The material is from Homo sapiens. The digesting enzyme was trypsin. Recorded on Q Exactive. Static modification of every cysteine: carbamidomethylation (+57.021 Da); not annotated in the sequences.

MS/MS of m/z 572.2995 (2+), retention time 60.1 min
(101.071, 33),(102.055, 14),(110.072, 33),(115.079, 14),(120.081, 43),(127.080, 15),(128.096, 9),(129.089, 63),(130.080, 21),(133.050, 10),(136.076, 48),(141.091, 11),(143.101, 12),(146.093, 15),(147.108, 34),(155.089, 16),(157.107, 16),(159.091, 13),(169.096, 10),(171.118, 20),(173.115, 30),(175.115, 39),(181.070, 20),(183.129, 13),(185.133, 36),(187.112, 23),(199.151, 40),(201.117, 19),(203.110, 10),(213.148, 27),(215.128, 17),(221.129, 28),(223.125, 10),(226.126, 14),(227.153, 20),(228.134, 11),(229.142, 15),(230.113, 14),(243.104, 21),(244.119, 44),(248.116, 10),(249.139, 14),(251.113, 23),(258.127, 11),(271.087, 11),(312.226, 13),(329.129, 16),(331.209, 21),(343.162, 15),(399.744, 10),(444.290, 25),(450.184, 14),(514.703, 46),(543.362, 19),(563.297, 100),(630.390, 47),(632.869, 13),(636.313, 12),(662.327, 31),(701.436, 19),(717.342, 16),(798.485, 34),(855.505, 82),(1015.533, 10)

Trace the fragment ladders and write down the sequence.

From precursor m/z 572.2995 and charge 2+, the neutral mass comes to 1142.584 Da.

The y series goes from the C-terminus, and its starting value is water plus a proton (19.018):
y ion 331.209: +312.191 = a mass that would fit R + R
y ion 444.290: +113.081 = L/I
y ion 543.362: +99.072 = V
y ion 630.390: +87.028 = S
y ion 701.436: +71.046 = A
y ion 798.485: +97.049 = P
y ion 855.505: +57.020 = G
y ion 1015.533: +160.028 = C(+57.02)
Interval from the last y ion to the full peptide (MH+): 128.06 = Q

Reading, N- to C-terminus: QCGPASVL<gap 312.191> (unresolved stretches are given as masses). Any L could be I.

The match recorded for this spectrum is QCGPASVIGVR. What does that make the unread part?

The gap of 312.191 is GVR, calculated 312.191.
Calculated mass 1142.587 Da; observed 1142.584 Da.

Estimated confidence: 99%
Identified fragments: parent-H2O^2 (563.30); y9 (855.51); y6 (630.39); y8 (798.49); a1 (101.07); y4 (444.29); y3 (331.21); y7 (701.44); y5 (543.36); y1-H2O (157.11); b2-H2O (271.09); y8^2 (399.74); y10 (1015.53)